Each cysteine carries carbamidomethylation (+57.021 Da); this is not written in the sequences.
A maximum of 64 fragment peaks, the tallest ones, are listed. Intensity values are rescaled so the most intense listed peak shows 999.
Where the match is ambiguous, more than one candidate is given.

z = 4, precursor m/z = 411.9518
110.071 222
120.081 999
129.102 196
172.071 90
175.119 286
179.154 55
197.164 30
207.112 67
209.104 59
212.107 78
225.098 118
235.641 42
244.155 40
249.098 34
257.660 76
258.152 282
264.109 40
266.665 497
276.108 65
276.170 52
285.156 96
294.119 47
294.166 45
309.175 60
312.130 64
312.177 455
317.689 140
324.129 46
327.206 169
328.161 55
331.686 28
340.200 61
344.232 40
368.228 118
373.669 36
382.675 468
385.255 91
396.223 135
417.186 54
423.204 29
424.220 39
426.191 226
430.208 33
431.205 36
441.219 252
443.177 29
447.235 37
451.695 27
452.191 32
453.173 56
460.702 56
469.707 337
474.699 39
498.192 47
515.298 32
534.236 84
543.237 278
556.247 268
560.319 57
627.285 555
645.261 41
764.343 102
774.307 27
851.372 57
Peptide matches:
1. FKNGLFSSHADEHR (confidence 0.99)
PTMs: none; Molecular formula: C72H105N23O22; Precursor error: -1.4 ppm; From protein: Ectonucleoside triphosphate diphosphohydrolase 7 (ENTPD7, Q9NQZ7); Protein's organism: Homo sapiens; Measured neutral mass: 1643.778 Da
Explained peaks: 110.071 is immonium H | 120.081 is immonium F | 172.071 is int(NG) | 175.119 is y1 | 209.104 is int(HA) | 212.107 is y3-H2O^2+ | 225.098 is int(SH) | 276.170 is b2 | 285.156 is int(NGL) | 294.119 is int(SSH-H2O) | 294.166 is y2-H2O | 312.130 is int(SSH) | 312.177 is y2 | 324.129 is int(HAD) | 373.669 is y6-H2O^2+ | 382.675 is y6^2+ | 417.186 is y7-H2O^2+ | 426.191 is y7^2+ | 430.208 is b4-NH3 | 441.219 is y3 | 447.235 is b4 | 453.173 is int(HADE) | 460.702 is y8-H2O^2+ | 469.707 is y8^2+ | 534.236 is y9-H2O^2+ | 543.237 is y9^2+ | 556.247 is y4 | 560.319 is b5 | 627.285 is y5 | 764.343 is y6 | 851.372 is y7

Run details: The sample derives from Homo sapiens. Protease for the digest: trypsin. The technique used to fragment the peptides was HCD.